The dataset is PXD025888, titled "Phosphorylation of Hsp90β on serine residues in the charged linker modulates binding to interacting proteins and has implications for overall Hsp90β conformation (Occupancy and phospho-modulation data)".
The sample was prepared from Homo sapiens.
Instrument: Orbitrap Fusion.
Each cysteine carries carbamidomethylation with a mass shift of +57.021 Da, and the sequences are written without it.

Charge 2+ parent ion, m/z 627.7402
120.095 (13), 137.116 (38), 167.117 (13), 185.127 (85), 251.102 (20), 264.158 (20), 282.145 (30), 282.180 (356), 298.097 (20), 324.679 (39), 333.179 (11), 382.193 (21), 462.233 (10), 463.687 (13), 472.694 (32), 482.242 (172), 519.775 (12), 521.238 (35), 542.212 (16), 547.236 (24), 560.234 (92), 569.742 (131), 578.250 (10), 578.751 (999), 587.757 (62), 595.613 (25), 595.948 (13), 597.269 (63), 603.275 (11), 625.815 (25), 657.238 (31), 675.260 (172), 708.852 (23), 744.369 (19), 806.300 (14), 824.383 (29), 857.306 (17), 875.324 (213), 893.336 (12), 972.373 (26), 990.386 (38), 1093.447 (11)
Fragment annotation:
185.127 y1+ +R[Label:13C(6)15N(4)]
282.180 y2+ +P
282.145 b2+ +R[Label:13C(6)15N(4)]D
560.234 b4+ +YD
675.260 b5+ +D
806.300 b6+ +M
167.117 y1-H2O+
482.242 y4-H3PO4+
597.269 y5-H3PO4+
990.386 y8-H3PO4+
875.324 b7-H3PO4+
972.373 b8-H3PO4+
578.751 parent-H3PO4++
Putative IDs:
- R[Label:13C(6)15N(4)]DYDDMS[Phospho]PR[Label:13C(6)15N(4)]	very strong, 99%
Chemical formula: C34[13C]12H72N7[15N]8O21PS | Intensity explained: 75% | Protein: Heterogeneous nuclear ribonucleoprotein K (HNRNPK, P61978) | Residues: 278-286 | Protein's organism: Homo sapiens | Precursor neutral mass: 1253.466 Da